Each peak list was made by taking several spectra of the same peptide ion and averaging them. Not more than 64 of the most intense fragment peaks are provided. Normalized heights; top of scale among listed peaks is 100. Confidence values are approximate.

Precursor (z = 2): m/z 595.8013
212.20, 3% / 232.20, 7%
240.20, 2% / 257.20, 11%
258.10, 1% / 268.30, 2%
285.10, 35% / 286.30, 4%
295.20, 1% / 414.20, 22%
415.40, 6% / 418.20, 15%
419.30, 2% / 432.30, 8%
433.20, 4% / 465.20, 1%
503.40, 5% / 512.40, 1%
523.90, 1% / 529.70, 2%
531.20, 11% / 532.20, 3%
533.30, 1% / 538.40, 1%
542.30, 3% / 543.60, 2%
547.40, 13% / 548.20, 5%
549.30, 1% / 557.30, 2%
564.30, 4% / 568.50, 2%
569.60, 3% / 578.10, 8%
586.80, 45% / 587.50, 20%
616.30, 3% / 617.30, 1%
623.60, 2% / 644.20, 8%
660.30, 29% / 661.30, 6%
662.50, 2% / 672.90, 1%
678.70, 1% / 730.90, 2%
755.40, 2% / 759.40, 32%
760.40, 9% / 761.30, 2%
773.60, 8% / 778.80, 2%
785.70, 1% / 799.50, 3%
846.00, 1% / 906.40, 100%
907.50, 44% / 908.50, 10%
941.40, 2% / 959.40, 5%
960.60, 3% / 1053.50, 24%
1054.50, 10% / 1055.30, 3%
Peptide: HFFVIEGEGR
Est. probability: 99%
Not ruled out: -
Elemental formula: C55H79N15O15; Monoisotopic mass: 1189.5880 Da; Explained intensity: 79%; Bonds covered: 7 of 9; Protein: Putative NAD(P)H nitroreductase YdjA (ydjA, P0ACY1)
Fragment annotation: y8 at 906.40 | precursor-H2O++ at 586.80 | y8 isotope at 907.50 | b2 at 285.10 | y7 at 759.40 | y6 at 660.30 | y9 at 1053.50 | b3-H2O at 414.20 | y4 at 418.20 | y5 at 547.40 | b4 at 531.20 | a2 at 257.20 | y9 isotope at 1054.50 | y7 isotope at 760.40 | b3 at 432.30 | b5 at 644.20 | y2 at 232.20 | y6 isotope at 661.30 | b3-H2O isotope at 415.40 | b8 at 959.40 | b8 isotope at 960.60 | b4 isotope at 532.20 | a5 at 616.30 | y4 isotope at 419.30

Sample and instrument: Organism of origin: Escherichia coli. Acquired with CID fragmentation. Fragments were measured at unit resolution, so match them within 0.5 m/z.